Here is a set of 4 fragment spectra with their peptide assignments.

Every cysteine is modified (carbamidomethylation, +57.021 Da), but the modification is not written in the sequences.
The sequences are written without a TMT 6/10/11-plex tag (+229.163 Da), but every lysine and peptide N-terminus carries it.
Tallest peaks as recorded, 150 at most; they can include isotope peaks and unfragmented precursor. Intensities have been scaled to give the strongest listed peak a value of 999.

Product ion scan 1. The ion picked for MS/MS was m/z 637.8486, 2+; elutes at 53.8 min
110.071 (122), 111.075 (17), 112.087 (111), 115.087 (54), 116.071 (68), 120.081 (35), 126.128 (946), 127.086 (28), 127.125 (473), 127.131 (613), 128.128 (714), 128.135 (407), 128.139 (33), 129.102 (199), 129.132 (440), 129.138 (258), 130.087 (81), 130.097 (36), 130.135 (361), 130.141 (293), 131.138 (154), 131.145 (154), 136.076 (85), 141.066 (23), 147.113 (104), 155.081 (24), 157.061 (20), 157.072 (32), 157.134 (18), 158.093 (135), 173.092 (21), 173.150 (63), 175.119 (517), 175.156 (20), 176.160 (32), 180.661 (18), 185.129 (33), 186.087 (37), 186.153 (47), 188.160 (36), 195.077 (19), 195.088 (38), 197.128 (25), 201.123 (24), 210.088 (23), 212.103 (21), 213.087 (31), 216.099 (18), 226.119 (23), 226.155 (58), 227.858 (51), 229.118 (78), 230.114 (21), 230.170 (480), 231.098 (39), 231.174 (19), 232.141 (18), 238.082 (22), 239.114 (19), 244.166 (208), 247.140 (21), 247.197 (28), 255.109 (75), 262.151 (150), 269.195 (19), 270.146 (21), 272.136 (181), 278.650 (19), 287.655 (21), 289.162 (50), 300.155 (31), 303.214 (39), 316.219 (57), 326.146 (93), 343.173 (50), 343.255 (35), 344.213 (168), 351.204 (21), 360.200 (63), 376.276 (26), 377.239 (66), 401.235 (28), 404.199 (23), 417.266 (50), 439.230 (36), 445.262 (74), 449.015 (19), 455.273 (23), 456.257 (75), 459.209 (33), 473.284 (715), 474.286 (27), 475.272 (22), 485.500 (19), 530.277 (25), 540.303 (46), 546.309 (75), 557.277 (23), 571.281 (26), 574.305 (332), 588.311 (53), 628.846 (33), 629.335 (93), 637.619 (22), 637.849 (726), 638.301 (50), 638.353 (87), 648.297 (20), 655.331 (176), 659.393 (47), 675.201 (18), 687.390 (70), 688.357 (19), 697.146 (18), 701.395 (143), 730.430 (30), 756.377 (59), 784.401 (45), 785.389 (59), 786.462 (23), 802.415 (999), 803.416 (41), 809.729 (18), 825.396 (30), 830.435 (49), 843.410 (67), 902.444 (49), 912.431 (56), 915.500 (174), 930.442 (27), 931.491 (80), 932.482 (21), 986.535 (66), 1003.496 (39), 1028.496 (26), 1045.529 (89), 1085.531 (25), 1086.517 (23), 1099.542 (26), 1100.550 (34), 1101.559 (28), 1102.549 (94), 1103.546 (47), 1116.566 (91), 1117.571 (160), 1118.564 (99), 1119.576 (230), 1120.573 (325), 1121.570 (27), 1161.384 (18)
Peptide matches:
1. NTELDLANR (99%)
Molecular formula: C50[13C]4H92N15[15N]O19
Precursor mass error: -0.2 ppm
Explained intensity: 71%
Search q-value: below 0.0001
Measured neutral mass: 1273.683 Da
Assignments: y1 +R at 175.119, y2 +N at 289.162, y3 +A at 360.200, y4 +L at 473.284, y5 +D at 588.311, y6 +L at 701.395, y6^2 at 351.204, y7 +E at 830.435, y8 +T at 931.491, b1 +N at 344.213, b2 +T at 445.262, b3 +E at 574.305, b4 +L at 687.390, b5 +D at 802.415, b6 +L at 915.500, b7 +A at 986.535, y1-17 at 158.093, y2-17 at 272.136, y3-17 at 343.173, y4-18 at 455.273, y4-17 at 456.257, y5-17 at 571.281, b3-17 at 557.277, b5-18 at 784.401, b5-17 at 785.389, a1 at 316.219, a2 at 417.266, a3 at 546.309, a4 at 659.393, prec-18^2 at 628.846, prec-17^2 at 629.335, prec^2 at 637.849, LA-28 internal at 157.134, LA internal at 185.129, AN internal at 186.087, LD-28 internal at 201.123, TE-18 internal at 213.087, LD internal at 229.118, TE internal at 231.098, DLA internal at 300.155, TELD internal at 459.209, immonium R-17 at 112.087, tag ion at 230.170, reporter ion at 126.128, reporter ion at 127.125, reporter ion at 127.131, reporter ion at 128.128, reporter ion at 128.135, reporter ion at 128.139, reporter ion at 129.132, reporter ion at 129.138, reporter ion at 130.135, reporter ion at 130.141, reporter ion at 131.138, reporter ion at 131.145, tag ion iso1 at 231.174, y4 iso1 at 474.286, prec^2 iso1 at 638.353, b5 iso1 at 803.416

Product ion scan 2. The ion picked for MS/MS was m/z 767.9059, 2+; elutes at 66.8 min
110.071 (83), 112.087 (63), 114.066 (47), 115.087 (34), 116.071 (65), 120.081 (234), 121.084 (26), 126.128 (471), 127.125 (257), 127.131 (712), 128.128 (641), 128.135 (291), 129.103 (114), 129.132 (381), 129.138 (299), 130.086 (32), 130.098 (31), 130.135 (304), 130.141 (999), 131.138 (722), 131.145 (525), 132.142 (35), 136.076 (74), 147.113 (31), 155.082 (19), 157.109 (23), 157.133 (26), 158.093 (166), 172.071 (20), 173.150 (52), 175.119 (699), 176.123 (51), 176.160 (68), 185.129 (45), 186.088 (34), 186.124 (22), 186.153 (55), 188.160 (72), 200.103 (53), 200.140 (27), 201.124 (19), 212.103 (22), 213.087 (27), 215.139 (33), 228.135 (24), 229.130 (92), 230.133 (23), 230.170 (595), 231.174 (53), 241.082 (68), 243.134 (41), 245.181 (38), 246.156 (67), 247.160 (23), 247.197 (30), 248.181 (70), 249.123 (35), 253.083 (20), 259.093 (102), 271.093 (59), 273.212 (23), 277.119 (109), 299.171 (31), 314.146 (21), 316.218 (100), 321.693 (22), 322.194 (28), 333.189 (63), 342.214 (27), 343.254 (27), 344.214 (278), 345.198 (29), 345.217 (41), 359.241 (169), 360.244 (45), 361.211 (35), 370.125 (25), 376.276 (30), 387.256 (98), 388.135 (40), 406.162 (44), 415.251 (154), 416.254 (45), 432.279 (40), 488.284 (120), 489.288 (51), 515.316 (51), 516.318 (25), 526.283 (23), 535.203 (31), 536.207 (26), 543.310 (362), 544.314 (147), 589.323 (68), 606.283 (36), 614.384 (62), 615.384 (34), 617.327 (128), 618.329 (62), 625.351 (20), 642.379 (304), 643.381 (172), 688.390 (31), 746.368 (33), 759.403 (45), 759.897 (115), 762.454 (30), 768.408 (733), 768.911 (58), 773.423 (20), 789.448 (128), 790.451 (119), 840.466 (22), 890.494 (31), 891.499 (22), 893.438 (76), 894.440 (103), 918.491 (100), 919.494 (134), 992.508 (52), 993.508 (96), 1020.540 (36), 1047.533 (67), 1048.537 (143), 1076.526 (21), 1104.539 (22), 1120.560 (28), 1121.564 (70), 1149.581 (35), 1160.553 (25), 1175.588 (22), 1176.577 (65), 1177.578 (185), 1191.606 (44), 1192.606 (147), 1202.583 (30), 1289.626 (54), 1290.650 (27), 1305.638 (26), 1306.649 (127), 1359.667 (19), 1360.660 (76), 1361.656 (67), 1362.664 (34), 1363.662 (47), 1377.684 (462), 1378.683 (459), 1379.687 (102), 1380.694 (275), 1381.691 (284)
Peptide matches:
1. NAQVFEEELAR (99%)
Molecular formula: C64[13C]4H108N17[15N]O22
Precursor mass error: -1.1 ppm
Explained intensity: 67%
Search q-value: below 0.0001
Measured neutral mass: 1533.797 Da
Assignments: y1 +R at 175.119, y2 +A at 246.156, y3 +L at 359.241, y4 +E at 488.284, y5 +E at 617.327, y6 +E at 746.368, y7 +F at 893.438, y8 +V at 992.508, y9 +Q at 1120.560, y10 +A at 1191.606, b1 +N at 344.214, b2 +A at 415.251, b3 +Q at 543.310, b4 +V at 642.379, b5 +F at 789.448, b6 +E at 918.491, b7 +E at 1047.533, b8 +E at 1176.577, y1-18 at 157.109, y1-17 at 158.093, y2-17 at 229.130, y3-17 at 342.214, b3-17 at 526.283, b4-17 at 625.351, a1 at 316.218, a2 at 387.256, a3 at 515.316, a4 at 614.384, a6 at 890.494, LA-28 internal at 157.133, LA internal at 185.129, AQ internal at 200.103, QV-28 internal at 200.140, EL-28 internal at 215.139, QV internal at 228.135, EE-18 internal at 241.082, EL internal at 243.134, FE-28 internal at 249.123, EE internal at 259.093, FE internal at 277.119, AQV internal at 299.171, EEE-18 internal at 370.125, EEE internal at 388.135, FEE internal at 406.162, FEEE internal at 535.203, immonium R-17 at 112.087, immonium F at 120.081, tag ion at 230.170, reporter ion at 126.128, reporter ion at 127.125, reporter ion at 127.131, reporter ion at 128.128, reporter ion at 128.135, reporter ion at 129.132, reporter ion at 129.138, reporter ion at 130.135, reporter ion at 130.141, reporter ion at 131.138, reporter ion at 131.145, immonium F iso1 at 121.084, reporter ion iso1 at 132.142, y1 iso1 at 176.123, y2-17 iso1 at 230.133, tag ion iso1 at 231.174, y2 iso1 at 247.160, b1 iso1 at 345.217, y3 iso1 at 360.244, b2 iso1 at 416.254, y4 iso1 at 489.288, a3 iso1 at 516.318, b3 iso1 at 544.314, a4 iso1 at 615.384, y5 iso1 at 618.329, b4 iso1 at 643.381, b5 iso1 at 790.451, a6 iso1 at 891.499

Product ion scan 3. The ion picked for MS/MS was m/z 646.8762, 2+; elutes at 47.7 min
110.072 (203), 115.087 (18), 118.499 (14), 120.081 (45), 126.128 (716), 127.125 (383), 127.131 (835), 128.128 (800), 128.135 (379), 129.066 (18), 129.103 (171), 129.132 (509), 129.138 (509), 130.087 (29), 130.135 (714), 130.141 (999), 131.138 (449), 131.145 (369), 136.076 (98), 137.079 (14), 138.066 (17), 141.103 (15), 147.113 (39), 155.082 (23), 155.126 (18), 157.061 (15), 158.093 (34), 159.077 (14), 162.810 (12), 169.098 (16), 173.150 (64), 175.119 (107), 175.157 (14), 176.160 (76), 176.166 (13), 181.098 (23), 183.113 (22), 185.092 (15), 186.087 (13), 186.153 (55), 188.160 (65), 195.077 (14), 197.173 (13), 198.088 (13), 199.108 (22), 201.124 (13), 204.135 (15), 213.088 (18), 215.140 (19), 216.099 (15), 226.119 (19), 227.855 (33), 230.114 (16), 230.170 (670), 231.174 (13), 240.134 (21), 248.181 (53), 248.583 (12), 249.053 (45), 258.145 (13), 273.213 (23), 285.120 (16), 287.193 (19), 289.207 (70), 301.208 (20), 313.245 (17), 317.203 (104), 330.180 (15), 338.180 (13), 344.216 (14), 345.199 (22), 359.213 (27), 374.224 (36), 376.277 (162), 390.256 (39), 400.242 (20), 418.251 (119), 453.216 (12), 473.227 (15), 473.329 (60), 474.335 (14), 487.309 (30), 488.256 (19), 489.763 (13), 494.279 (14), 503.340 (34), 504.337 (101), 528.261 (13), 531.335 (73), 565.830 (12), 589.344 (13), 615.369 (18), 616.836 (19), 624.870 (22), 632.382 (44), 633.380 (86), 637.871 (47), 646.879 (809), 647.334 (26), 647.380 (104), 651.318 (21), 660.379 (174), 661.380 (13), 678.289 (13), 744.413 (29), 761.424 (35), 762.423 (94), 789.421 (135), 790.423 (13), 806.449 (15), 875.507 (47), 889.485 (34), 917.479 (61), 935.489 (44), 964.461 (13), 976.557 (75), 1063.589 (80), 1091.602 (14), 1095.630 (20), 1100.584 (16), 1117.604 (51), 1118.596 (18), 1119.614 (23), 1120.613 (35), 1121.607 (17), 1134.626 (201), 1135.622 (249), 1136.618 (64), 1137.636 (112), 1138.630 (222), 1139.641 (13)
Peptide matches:
1. STLEEQK (99%)
Molecular formula: C50[13C]8H99N11[15N]2O19
Precursor mass error: -0.8 ppm
Explained intensity: 75%
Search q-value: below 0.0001
Measured neutral mass: 1291.738 Da
Assignments: y1 +K at 376.277, y2 +Q at 504.337, y3 +E at 633.380, y4 +E at 762.423, y5 +L at 875.507, y6 +T at 976.557, b1 +S at 317.203, b2 +T at 418.251, b3 +L at 531.335, b4 +E at 660.379, b5 +E at 789.421, b6 +Q at 917.479, y2-17 at 487.309, y3-18 at 615.369, y4-18 at 744.413, b2-18 at 400.242, a1 at 289.207, a2 at 390.256, a3 at 503.340, a4 at 632.382, a5 at 761.424, a6 at 889.485, prec-18^2 at 637.871, prec^2 at 646.879, TLEE internal at 473.227, tag ion at 230.170, reporter ion at 126.128, reporter ion at 127.125, reporter ion at 127.131, reporter ion at 128.128, reporter ion at 128.135, reporter ion at 129.132, reporter ion at 129.138, reporter ion at 130.135, reporter ion at 130.141, reporter ion at 131.138, reporter ion at 131.145, tag ion iso1 at 231.174, prec^2 iso1 at 647.380, b4 iso1 at 661.380, b5 iso1 at 790.423

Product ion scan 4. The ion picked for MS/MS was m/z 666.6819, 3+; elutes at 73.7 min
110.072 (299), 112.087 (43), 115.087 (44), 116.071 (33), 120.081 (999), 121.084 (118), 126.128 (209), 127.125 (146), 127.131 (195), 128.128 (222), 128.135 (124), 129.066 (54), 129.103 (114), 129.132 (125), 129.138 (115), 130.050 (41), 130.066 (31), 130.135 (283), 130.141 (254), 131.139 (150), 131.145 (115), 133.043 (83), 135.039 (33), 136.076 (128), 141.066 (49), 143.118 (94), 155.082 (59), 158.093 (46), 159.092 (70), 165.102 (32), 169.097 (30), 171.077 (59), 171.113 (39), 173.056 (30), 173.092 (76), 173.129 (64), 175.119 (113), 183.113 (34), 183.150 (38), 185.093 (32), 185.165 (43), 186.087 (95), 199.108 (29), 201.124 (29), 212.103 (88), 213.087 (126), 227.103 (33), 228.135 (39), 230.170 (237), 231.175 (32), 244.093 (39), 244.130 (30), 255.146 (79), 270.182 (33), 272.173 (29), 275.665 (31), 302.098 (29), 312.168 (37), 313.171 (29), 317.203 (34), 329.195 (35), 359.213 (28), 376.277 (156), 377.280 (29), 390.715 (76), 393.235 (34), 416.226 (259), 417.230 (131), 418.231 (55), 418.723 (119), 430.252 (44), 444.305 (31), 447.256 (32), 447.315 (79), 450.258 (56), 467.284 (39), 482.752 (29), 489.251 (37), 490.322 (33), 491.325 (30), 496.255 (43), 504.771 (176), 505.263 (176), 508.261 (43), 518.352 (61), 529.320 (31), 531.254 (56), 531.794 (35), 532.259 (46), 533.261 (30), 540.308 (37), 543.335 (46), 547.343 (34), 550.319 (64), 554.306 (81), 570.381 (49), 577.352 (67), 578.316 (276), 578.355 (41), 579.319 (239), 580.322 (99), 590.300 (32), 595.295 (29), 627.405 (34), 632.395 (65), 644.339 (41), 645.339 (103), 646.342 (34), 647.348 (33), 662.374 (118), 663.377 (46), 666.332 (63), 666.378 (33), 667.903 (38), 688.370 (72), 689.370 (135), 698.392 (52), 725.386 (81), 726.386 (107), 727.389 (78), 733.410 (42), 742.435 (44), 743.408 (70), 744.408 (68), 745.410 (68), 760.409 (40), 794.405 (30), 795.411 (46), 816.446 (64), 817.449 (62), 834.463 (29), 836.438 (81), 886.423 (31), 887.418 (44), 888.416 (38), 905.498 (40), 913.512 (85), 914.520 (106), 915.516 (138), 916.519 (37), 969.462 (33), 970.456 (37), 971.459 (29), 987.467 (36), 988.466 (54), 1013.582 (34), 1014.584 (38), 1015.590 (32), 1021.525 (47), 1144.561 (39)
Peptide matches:
1. YGQFCTVGLVIDSGPR (99%)
Molecular formula: C86[13C]4H141N22[15N]O26S
Precursor mass error: -0.2 ppm
Explained intensity: 46%
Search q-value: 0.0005
Measured neutral mass: 1997.024 Da
Assignments: y1 +R at 175.119, y2 +P at 272.173, y3 +G at 329.195, y3^2 at 165.102, y4 +S at 416.226, y5 +D at 531.254, y6 +I at 644.339, y7 +V at 743.408, y9 +GL at 913.512, b1 +Y at 393.235, b2 +G at 450.258, b3 +Q at 578.316, b4 +F at 725.386, y1-17 at 158.093, y2-17 at 255.146, y3-17 at 312.168, y7-17 at 726.386, y15-18^2 at 794.405, a3 at 550.319, VGL internal at 270.182, immonium R-17 at 112.087, immonium F at 120.081, immonium C(cam) at 133.043, immonium Y at 136.076, tag ion at 230.170, reporter ion at 126.128, reporter ion at 127.125, reporter ion at 127.131, reporter ion at 128.128, reporter ion at 128.135, reporter ion at 129.132, reporter ion at 129.138, reporter ion at 130.135, reporter ion at 130.141, reporter ion at 131.139, reporter ion at 131.145, immonium F iso1 at 121.084, tag ion iso1 at 231.175, y4 iso1 at 417.230, y4 iso2 at 418.231, y7-17 iso1 at 727.389

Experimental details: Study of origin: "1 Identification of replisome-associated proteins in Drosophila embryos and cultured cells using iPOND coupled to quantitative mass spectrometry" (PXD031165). Origin (species): Drosophila melanogaster. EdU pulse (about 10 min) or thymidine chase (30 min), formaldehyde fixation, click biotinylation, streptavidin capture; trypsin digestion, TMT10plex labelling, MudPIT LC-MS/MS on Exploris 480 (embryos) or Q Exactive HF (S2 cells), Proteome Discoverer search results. Recorded for this sample: extract: iPOND streptavidin pull-down of EdU-labelled nascent chromatin; multiplexed conditions: EdU pulse and thymidine chase replicates. Peptides were generated by digestion with trypsin. Precursor fragmentation: HCD.